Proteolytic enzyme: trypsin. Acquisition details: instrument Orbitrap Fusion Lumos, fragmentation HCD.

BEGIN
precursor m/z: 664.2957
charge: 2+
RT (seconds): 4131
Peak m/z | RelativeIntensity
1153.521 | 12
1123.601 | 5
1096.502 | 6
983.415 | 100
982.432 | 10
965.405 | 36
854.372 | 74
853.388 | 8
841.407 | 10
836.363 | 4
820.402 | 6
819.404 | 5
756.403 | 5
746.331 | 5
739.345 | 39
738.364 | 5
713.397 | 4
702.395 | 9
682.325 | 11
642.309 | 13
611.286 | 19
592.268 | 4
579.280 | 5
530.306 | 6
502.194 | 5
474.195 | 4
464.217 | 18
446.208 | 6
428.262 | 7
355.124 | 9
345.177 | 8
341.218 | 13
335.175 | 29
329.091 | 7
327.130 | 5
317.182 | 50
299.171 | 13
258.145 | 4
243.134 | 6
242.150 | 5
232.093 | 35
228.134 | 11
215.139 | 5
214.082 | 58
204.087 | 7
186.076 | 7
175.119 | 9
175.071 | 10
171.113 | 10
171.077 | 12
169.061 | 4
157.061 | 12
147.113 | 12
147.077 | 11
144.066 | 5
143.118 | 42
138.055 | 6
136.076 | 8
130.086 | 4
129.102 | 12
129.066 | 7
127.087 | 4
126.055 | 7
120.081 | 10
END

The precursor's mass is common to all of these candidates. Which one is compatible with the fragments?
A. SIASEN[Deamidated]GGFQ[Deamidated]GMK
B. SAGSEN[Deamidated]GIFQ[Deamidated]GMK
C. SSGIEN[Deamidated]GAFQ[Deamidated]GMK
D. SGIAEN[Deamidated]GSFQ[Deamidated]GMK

The answer is C, SSGIEN[Deamidated]GAFQ[Deamidated]GMK. Matched ions (b and y): 4 for A, 4 for B, 13 for C and 6 for D.

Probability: 99%
Matched peaks:
  147.113 y1
  335.175 y3
  464.217 y4
  611.286 y5
  682.325 y6
  739.345 y7
  854.372 y8
  983.415 y9
  1096.502 y10
  1153.521 y11
  175.071 b2
  232.093 b3
  345.177 b4
  129.102 y1-H2O
  130.086 y1-NH3
  446.208 y4-H2O
  965.405 y9-H2O
  157.061 b2-H2O
  214.082 b3-H2O
  147.077 a2
  317.182 a4
  129.066 int(GA)
  143.118 int(GI-CO)
  171.113 int(GI)
  215.139 int(IE-CO)
  243.134 int(IE)
  258.145 int(SGI)
  120.081 immonium F